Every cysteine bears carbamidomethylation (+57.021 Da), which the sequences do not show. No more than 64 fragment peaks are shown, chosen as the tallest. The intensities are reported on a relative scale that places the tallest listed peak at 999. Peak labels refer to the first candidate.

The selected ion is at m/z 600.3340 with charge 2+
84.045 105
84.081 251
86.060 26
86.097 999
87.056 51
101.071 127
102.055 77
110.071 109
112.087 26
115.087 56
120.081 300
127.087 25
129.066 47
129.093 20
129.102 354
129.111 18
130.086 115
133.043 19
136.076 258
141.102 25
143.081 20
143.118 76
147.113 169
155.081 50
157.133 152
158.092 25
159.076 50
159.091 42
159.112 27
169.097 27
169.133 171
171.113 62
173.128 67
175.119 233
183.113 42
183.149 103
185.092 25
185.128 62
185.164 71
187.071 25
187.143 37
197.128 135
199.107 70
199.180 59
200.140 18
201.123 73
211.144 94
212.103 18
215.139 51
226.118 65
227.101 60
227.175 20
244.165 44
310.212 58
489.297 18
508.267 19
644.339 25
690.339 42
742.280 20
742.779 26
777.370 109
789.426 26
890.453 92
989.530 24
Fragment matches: 86.097 is immonium L/I, 175.119 is y1, 777.370 is y7, 183.149 is a2, 211.144 is b2, 890.453 is y8, 310.212 is b3, 690.339 is y6, 112.087 is immonium R-NH3, 158.092 is y1-NH3, 989.530 is y9
Peptide candidates:
1) LPVLSTADLDR (confidence 99%)
Modifications: none
Molecular formula: C52H90N14O18
Theoretical neutral mass: 1198.6558 Da
Bond coverage: 5 of 10
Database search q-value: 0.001
Stretches of unproven order: L1-P2, T6-D10

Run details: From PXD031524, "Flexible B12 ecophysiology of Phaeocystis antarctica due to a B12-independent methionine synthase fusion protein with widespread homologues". Species: Phaeocystis antarctica. The proteins were cleaved with trypsin. The mass spectrometer used for acquisition was Q Exactive.